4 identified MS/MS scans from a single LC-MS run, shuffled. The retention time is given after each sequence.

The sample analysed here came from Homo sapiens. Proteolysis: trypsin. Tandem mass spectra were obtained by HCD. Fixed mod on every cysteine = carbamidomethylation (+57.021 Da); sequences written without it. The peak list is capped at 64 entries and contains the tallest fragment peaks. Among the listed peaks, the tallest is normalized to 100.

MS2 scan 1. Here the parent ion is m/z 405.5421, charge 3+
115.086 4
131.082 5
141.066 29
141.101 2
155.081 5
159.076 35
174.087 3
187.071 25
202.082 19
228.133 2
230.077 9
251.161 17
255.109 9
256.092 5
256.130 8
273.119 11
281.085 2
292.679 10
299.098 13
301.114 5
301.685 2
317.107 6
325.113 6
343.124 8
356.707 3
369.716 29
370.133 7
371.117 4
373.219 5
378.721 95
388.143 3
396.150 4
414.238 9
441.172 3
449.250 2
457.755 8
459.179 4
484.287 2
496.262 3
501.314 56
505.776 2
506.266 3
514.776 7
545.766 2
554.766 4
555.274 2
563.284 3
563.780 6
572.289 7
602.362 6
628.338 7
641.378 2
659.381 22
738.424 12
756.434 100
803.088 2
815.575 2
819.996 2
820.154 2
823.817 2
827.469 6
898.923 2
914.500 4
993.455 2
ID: ADNSAPGTPTRK
Estimated confidence: high
Peak identities:
- 155.08: internal-PG
- 159.08: a2
- 174.09: internal-NS-CO
- 187.07: b2
- 202.08: internal-NS
- 230.08: internal-DN
- 251.16: y4^2
- 256.13: internal-SAP
- 273.12: a3
- 292.68: y5-H2O^2
- 299.10: internal-DNS-H2O
- 301.11: b3
- 301.69: y5^2
- 317.11: internal-DNS
- 369.72: y7-H2O^2
- 370.13: b4-H2O
- 371.12: b4-NH3
- 378.72: y7^2
- 388.14: b4
- 414.24: y8^2
- 441.17: b5-H2O
- 457.76: y9^2
- 459.18: b5
- 484.29: y4-NH3
- 501.31: y4
- 505.78: y10-H2O^2
- 506.27: y10-NH3^2
- 514.78: y10^2
- 563.28: y11-H2O^2
- 563.78: y11-NH3^2
- 572.29: y11^2
- 602.36: y5
- 641.38: y6-H2O
- 659.38: y6
- 738.42: y7-H2O
- 756.43: y7
- 827.47: y8
- 914.50: y9
tR = 11.5 min

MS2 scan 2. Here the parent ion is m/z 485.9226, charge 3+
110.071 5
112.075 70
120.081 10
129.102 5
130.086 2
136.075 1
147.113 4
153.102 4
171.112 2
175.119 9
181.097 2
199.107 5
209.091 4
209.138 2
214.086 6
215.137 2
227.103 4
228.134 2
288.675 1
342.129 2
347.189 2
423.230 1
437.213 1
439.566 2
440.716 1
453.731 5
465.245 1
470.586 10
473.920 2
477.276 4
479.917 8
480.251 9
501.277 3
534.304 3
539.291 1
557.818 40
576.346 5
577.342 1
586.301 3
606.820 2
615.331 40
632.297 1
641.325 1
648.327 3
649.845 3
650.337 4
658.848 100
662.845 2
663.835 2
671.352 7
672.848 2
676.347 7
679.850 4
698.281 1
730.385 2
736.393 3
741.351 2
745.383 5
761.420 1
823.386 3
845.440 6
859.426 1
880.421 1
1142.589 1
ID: (ac)-PSDLRPGDVSSKR
Estimated confidence: high
Peak identities:
- 112.08: a1
- 175.12: y1
- 199.11: a2
- 209.09: b2-H2O
- 227.10: b2
- 288.68: y5^2
- 342.13: b3
- 423.23: y8^2
- 439.57: y12^3
- 440.72: b8^2
- 477.28: y4
- 479.92: prec-H2O^3
- 480.25: prec-NH3^3
- 501.28: y9^2
- 557.82: y10^2
- 576.35: y5
- 606.82: y11-NH3^2
- 615.33: y11^2
- 641.33: b12^2
- 649.85: y12-H2O^2
- 650.34: y12-NH3^2
- 658.85: y12^2
- 730.39: y7-H2O
- 845.44: y8
- 880.42: b8
tR = 21.1 min

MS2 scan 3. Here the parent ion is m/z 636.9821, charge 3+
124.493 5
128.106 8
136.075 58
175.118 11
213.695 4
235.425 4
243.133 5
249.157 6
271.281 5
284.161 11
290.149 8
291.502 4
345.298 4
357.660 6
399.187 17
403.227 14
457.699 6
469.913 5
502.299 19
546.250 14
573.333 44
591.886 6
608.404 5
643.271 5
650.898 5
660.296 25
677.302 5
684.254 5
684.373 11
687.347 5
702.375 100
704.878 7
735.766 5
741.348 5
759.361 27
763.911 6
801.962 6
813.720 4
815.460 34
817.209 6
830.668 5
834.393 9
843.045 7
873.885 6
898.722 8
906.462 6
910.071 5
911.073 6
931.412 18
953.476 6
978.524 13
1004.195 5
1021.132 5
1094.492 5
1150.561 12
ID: (ac)-LQDFNVGDYIEAVLDR
Estimated confidence: high
Peak identities:
- 128.11: a1
- 136.08: imm. Y
- 175.12: y1
- 243.13: internal-IE
- 284.16: b2
- 290.15: y2
- 399.19: b3
- 403.23: y3
- 502.30: y4
- 546.25: b4
- 573.33: y5
- 643.27: b5-NH3
- 660.30: b5
- 684.37: y6-H2O
- 702.38: y6
- 741.35: b6-H2O
- 759.36: b6
- 815.46: y7
- 931.41: b8
- 978.52: y8
- 1094.49: b9
- 1150.56: y10
tR = 97.6 min

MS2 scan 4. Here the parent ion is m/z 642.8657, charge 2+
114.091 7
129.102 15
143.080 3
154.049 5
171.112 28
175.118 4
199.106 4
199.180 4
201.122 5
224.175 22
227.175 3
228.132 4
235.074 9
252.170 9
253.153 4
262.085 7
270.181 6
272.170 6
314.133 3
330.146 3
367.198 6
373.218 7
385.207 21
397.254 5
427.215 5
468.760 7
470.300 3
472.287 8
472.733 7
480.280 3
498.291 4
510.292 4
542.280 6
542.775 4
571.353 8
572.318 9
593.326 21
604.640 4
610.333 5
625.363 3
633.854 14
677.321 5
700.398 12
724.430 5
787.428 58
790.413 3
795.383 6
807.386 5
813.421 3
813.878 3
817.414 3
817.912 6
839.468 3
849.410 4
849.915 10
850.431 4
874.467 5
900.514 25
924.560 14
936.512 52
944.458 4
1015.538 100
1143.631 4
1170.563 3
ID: (ac)-VKDISEVVTPR
Estimated confidence: fairly high
Peak identities:
- 114.09: a1
- 171.11: internal-TP-CO
- 175.12: y1
- 199.11: internal-TP
- 201.12: internal-IS
- 252.17: b2-H2O
- 253.15: b2-NH3
- 270.18: b2
- 272.17: y2
- 367.20: b3-H2O
- 373.22: y3
- 385.21: b3
- 472.29: y4
- 480.28: b4-H2O
- 498.29: b4
- 571.35: y5
- 572.32: y10^2
- 633.85: prec-H2O^2
- 700.40: y6
- 787.43: y7
- 900.51: y8
- 1015.54: y9
- 1143.63: y10
tR = 42.5 min